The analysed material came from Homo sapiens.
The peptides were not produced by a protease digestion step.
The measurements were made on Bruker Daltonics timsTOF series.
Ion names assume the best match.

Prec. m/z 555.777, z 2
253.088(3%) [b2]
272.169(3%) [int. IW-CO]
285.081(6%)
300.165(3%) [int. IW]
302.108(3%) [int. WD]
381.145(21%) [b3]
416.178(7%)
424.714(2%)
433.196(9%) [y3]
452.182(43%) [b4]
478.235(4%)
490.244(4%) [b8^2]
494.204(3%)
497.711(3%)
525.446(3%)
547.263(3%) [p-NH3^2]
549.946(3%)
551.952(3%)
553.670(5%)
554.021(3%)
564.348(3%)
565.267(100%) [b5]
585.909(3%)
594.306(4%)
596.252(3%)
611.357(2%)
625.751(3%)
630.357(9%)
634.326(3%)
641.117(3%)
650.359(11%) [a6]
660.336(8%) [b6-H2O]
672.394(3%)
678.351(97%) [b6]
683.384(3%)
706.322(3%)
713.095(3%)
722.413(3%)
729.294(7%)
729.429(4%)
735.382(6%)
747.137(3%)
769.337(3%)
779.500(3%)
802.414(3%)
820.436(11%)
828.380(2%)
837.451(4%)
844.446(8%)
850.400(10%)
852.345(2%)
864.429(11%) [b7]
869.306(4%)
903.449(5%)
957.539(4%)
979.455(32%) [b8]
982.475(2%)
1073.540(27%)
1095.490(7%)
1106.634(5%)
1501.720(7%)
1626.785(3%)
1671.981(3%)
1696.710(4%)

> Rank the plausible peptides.
* DHQALIWDI, probability 0.99